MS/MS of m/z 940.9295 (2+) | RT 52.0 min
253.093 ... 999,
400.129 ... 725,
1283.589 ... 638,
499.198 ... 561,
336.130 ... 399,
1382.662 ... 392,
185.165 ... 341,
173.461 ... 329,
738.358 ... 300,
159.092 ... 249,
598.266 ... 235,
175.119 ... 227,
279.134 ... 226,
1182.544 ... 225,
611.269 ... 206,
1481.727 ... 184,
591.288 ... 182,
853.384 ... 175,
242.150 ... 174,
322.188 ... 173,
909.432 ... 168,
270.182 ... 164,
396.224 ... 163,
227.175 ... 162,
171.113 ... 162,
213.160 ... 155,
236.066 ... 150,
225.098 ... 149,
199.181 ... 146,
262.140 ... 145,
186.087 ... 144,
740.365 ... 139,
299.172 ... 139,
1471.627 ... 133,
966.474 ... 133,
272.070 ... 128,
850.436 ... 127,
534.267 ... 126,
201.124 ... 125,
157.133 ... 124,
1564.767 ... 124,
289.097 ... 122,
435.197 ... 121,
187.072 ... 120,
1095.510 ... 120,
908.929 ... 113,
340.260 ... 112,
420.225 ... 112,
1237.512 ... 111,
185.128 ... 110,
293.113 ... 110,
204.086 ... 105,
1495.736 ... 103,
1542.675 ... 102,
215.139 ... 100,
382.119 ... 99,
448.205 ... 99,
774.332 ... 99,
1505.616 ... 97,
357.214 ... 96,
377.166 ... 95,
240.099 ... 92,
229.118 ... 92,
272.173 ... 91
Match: DHM[+15.9949]VVTSELDFGNSWK
Certainty: 99%
PTMs: oxidation on M3
Chemical formula: C82H121N21O28S
Calculated mass: 1879.8411 Da
Mass error: +1.8 ppm
Explained intensity: 55%
Bonds covered: 12 of 15
Residues whose order the peaks leave open: D1-H2, S14-K16
Annotated peaks: 420.225 = y3 +SWK, 534.267 = y4 +N, 591.288 = y5 +G, 738.358 = y6 +F, 853.384 = y7 +D, 966.474 = y8 +L, 1095.510 = y9 +E, 1182.544 = y10 +S, 1283.589 = y11 +T, 1382.662 = y12 +V, 1481.727 = y13 +V, 253.093 = b2 +DH, 400.129 = b3 +M[+15.9949], 499.198 = b4 +V, 598.266 = b5 +V, 1564.767 = y14-64, 336.130 = b3-64, 382.119 = b3-18, 435.197 = b4-64, 225.098 = a2, 908.929 = precursor-64^2, 201.124 = internal-VT, 229.118 = internal-LD, 159.092 = immonium W, 909.432 = precursor-64^2 13C

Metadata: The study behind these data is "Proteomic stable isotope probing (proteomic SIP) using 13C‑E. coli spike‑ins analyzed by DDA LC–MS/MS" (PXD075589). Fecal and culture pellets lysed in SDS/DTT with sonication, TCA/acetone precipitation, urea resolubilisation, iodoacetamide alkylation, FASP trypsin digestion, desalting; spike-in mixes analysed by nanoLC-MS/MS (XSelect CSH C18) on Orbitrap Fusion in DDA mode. Sample conditions: organism: mouse gut microbiome with Escherichia coli spike-in; material: feces peptides spiked with E. coli peptides; treatment: 13C-labeled E. coli peptide spike-in; dose: 2 atom% 13C. Digestion was done with trypsin. Instrument = Orbitrap Fusion; fragmentation = HCD.